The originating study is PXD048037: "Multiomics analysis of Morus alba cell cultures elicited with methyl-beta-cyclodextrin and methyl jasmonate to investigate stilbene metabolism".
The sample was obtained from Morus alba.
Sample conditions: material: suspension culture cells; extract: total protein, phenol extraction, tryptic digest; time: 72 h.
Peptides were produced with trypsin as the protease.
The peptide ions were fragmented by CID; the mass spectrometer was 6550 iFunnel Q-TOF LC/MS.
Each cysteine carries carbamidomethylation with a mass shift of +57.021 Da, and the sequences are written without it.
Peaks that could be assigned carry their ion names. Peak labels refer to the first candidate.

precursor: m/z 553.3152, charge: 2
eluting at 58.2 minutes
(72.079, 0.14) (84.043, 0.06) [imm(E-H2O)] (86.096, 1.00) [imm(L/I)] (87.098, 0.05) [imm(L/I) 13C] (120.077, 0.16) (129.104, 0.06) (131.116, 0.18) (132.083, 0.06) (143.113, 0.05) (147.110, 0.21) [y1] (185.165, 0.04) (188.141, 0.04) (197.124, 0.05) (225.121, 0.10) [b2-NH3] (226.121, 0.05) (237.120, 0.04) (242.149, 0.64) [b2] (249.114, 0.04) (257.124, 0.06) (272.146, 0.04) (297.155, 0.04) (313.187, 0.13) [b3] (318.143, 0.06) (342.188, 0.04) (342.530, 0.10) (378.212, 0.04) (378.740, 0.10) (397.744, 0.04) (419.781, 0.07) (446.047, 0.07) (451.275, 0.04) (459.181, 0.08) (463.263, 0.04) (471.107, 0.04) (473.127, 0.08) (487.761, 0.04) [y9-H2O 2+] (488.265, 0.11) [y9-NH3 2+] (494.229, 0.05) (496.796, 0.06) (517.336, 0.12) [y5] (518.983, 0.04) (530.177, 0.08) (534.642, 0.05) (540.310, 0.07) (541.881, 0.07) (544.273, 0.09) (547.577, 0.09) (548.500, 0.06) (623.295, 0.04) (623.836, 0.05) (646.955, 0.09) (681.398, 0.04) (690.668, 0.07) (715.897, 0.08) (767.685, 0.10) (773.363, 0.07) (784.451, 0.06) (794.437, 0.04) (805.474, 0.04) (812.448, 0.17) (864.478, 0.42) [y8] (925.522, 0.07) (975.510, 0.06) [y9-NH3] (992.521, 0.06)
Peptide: IQAFEGISIK (strong)
Modified residues: none
Monoisotopic mass: 1104.6179 Da
Precursor mass error: -1.9 ppm
Bonds covered: 4 of 9
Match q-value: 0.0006
Protein match: RCC1-like domain-containing protein (L484_007908, W9R334)
Residues: 165-174